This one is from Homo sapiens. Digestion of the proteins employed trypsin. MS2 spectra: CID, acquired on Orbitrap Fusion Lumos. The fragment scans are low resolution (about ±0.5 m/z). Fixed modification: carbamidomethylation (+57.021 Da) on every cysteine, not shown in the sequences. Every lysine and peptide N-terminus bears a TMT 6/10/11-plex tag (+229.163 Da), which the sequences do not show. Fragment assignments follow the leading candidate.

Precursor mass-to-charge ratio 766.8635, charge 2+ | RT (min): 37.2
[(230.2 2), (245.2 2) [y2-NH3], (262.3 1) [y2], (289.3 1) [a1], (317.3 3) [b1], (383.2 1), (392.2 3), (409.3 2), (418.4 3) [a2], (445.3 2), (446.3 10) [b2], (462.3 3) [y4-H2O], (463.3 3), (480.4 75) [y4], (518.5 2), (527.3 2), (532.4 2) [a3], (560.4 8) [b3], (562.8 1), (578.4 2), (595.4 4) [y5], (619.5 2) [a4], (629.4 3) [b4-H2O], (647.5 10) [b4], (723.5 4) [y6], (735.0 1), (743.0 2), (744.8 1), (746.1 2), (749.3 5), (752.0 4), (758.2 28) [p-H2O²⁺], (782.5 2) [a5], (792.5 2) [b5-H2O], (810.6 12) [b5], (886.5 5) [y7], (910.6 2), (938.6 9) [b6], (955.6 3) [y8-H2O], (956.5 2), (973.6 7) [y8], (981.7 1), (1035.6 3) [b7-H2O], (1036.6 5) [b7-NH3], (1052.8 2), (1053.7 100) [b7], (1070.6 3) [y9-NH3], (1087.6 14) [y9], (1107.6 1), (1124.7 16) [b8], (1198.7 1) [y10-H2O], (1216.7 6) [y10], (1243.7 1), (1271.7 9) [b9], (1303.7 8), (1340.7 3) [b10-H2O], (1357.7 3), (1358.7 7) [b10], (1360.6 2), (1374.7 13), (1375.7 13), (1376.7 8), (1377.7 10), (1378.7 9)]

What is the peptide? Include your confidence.
SENSYQDAFSR, confident

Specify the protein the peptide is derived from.
Histone-lysine N-methyltransferase SETD1A (SETD1A, O15047), residues 301 to 311.

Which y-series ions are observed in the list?
y2, y4, y5, y6, y7, y8, y9 and y10.

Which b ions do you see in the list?
b1, b2, b3, b4, b5, b6, b7, b8, b9 and b10.

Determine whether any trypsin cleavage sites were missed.
Zero.